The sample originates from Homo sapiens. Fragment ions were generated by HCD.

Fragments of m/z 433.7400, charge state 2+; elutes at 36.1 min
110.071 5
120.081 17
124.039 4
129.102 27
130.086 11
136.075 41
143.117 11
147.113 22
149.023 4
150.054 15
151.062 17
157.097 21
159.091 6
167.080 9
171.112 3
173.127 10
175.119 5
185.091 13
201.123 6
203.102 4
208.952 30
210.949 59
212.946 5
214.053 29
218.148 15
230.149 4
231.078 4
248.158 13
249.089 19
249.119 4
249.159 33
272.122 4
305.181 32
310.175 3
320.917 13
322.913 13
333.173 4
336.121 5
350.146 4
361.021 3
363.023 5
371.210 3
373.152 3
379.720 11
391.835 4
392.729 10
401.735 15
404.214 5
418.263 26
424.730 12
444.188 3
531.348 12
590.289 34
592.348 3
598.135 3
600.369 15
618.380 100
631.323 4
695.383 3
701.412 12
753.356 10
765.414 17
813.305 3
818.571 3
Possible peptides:
  TM[+15.9949]SLLGTK (90%)
Modifications: oxidation on M2 | Calculated mass: 865.4579 Da | Backbone bonds with an ion: 7 of 7 | Organism: Homo sapiens | Measured neutral mass: 865.465 Da | Residues whose order the peaks leave open: none
Fragment annotation: 129.102 y1-H2O, 130.086 y1-NH3, 147.113 y1, 185.091 b2-CH4SO, 201.123 y4-NH3^2+, 230.149 y2-H2O, 231.078 b2-H2O, 248.158 y2, 249.089 b2, 272.122 b3-CH4SO, 305.181 y3, 336.121 b3, 401.735 parent-CH4SO^2+, 418.263 y4, 424.730 parent-H2O^2+, 531.348 y5, 600.369 y6-H2O, 618.380 y6, 701.412 y7-CH4SO, 765.414 y7